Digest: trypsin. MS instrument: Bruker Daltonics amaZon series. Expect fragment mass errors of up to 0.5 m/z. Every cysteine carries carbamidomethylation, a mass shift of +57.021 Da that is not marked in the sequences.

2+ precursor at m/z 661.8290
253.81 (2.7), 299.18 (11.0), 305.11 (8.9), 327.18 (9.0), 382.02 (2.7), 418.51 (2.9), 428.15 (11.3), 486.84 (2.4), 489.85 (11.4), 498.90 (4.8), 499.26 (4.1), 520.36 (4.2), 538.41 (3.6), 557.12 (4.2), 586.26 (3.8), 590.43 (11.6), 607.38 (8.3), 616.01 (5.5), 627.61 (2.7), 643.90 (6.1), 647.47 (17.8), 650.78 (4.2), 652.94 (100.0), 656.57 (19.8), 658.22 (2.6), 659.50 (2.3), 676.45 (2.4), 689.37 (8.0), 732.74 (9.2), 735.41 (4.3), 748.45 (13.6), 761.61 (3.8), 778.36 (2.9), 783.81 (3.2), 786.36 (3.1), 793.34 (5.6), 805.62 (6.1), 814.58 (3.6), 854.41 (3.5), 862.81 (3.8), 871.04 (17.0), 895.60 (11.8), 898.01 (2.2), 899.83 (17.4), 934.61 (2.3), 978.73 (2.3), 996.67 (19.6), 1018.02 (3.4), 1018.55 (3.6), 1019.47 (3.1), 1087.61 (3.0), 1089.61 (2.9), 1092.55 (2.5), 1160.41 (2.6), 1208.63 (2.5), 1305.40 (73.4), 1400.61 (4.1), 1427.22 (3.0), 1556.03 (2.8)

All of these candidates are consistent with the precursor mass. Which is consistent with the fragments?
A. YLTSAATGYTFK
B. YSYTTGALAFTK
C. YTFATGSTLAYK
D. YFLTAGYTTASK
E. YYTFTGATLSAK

Answer: E (YYTFTGATLSAK). Matched b and y ions by option: 1 for A, 2 for B, 0 for C, 5 for D and 12 for E.

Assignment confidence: almost certain
Peaks accounted for: 305.11: y3, 590.43: y6, 647.47: y7, 748.45: y8, 895.60: y9, 996.67: y10, 498.90: y10²⁺, 327.18: b2, 428.15: b3, 676.45: b5, 1018.55: b9, 489.85: y10-H2O²⁺, 658.22: b5-H2O, 786.36: b7-H2O, 1087.61: b10-H2O, 299.18: a2, 652.94: prec-H2O²⁺